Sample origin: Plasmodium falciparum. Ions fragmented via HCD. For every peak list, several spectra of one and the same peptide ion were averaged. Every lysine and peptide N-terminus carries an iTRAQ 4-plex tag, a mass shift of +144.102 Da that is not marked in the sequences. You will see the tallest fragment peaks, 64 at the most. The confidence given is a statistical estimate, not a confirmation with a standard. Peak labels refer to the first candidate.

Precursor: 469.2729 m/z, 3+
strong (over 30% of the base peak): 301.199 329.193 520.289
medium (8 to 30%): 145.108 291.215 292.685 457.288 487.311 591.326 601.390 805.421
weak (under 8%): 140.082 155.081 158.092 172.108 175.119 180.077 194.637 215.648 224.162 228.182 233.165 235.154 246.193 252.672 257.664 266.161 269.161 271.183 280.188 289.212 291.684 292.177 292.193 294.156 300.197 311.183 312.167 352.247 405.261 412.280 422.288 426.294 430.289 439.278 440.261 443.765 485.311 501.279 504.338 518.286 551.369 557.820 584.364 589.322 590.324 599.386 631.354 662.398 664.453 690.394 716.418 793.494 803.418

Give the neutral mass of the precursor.
Subtract 1.00728 from the m/z and multiply the result by 3: 1404.797 Da.

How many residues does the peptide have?
Its length is 10 residues.

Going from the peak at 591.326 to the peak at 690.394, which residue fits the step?
They sit 99.068 apart, and that matches valine (V) (residue mass 99.068).

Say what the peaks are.
145.108 (whole tag); 155.081 (int(PG)); 215.648 (y2-NH3++); 224.162 (y2++); 252.672 (y3++); 291.215 (y1); 292.177 (b1); 292.685 (y4-NH3++); 301.199 (y4++); 311.183 (int(PGR)); 405.261 (b2); 430.289 (y2-NH3); 443.765 (y7++); 487.311 (y3-NH3); 501.279 (y8++); 504.338 (y3); 520.289 (b3); 557.820 (y9++); 584.364 (y4-NH3); 591.326 (b4); 601.390 (y4); 662.398 (a5); 690.394 (b5); 716.418 (y5); 805.421 (b6)

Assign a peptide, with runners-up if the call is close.
FLDAVDPGRK
Posterior probability: 99%

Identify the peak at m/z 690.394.
That peak, m/z 690.394, is b5: the first 5 residues (FLDAV), charge 1+.

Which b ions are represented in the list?
b1, b2, b3, b4, b5 and b6.

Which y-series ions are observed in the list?
y1, y2, y3, y4, y5, y7, y8 and y9.